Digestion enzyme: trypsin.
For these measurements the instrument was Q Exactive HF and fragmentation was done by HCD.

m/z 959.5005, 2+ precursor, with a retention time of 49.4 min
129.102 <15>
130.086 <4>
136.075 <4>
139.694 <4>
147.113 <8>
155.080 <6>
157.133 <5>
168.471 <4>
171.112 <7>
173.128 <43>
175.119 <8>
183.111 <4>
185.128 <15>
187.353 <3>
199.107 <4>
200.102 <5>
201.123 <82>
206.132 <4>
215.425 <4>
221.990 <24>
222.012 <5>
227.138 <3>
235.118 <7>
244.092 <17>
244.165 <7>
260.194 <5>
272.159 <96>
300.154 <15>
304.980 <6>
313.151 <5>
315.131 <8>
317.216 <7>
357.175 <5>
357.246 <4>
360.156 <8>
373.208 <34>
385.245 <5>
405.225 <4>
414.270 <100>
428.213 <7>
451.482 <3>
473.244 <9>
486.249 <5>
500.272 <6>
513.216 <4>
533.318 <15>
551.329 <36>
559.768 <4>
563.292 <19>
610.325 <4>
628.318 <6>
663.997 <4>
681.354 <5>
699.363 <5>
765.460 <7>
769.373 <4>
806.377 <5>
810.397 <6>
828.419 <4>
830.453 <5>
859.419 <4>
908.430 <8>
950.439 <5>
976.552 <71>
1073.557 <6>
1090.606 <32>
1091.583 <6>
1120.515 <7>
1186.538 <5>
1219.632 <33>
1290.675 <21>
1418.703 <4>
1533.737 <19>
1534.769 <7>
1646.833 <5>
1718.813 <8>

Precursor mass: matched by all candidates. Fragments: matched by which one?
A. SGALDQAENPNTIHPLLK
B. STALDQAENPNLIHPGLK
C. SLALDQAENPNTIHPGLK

Pick C, SLALDQAENPNTIHPGLK. b and y ions matched to peaks: 2 for A, 6 for B and 20 for C.

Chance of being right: 0.99
Fragment ions: y1-H2O 129.102; y1-NH3 130.086; y1 147.113; internal-PG 155.080; internal-LA-CO 157.133; internal-GL 171.112; a2 173.128; b2-H2O 183.111; internal-LA 185.128; internal-QA 200.102; b2 201.123; internal-HP 235.118; internal-DQ 244.092; a3 244.165; y2 260.194; b3 272.159; internal-ALD 300.154; internal-PNT 313.151; internal-DQA 315.131; y3 317.216; internal-LDQ 357.175; a4 357.246; b4 385.245; internal-IHPG 405.225; y4 414.270; internal-ALDQ 428.213; b5 500.272; y5 551.329; internal-PNTIH 563.292; y11(2+) 610.325; b6 628.318; b7-H2O 681.354; b7 699.363; y7 765.460; b8-H2O 810.397; b8 828.419; y9 976.552; y10-NH3 1073.557; y10 1090.606; y11 1219.632; y12 1290.675; y14 1533.737; y15 1646.833